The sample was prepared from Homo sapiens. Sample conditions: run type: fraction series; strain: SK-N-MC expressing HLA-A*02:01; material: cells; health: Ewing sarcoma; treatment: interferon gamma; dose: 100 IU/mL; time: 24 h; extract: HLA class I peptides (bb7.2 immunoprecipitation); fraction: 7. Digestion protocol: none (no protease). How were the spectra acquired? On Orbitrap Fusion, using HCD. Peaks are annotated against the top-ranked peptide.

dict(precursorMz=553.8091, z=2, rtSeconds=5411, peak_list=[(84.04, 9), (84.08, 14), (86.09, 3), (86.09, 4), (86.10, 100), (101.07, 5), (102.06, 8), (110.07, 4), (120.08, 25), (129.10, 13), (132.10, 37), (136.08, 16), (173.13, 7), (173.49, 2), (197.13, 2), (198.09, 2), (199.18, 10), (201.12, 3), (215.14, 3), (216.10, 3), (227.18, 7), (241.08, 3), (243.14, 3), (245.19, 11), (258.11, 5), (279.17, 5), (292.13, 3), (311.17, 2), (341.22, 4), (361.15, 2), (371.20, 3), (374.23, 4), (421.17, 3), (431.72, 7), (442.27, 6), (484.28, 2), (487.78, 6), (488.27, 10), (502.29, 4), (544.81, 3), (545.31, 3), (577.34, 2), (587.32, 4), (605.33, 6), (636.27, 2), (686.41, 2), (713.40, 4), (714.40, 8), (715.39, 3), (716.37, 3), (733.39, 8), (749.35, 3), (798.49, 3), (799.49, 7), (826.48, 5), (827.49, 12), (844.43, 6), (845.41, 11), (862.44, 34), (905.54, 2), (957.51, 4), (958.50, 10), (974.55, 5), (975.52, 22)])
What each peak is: 132.10 (y1 +L); 245.19 (y2 +L); 374.23 (y3 +E); 502.29 (y4 +Q); 227.18 (b2 +LL); 341.22 (b3 +N); 442.27 (b4 +T); 605.33 (b5 +Y); 733.39 (b6 +Q); 862.44 (b7 +E); 975.52 (b8 +L); 484.28 (y4-H2O); 587.32 (b5-H2O); 716.37 (b6-NH3); 844.43 (b7-H2O); 845.41 (b7-NH3); 957.51 (b8-H2O); 958.50 (b8-NH3); 199.18 (a2); 577.34 (a5); 544.81 (p-H2O^2+); 198.09 (internal NT-H2O); 215.14 (internal EL-CO); 216.10 (internal NT); 243.14 (internal EL); 258.11 (internal QE); 292.13 (internal YQ); 371.20 (internal QEL); 421.17 (internal YQE); 84.04 (imm E-H2O); 86.10 (imm L/I); 101.07 (imm Q); 102.06 (imm E); 136.08 (imm Y)
Candidate sequences:
1. LLNTYQELL	99%
Modified residues: none
Molecular formula: C51H83N11O16
Monoisotopic mass: 1105.6019 Da
Precursor mass error: +1.6 ppm
Intensity explained: 68%
Bonds covered: 7 of 8
Source protein: Neurolysin, mitochondrial (NLN, Q9BYT8)
Precursor neutral mass: 1105.604 Da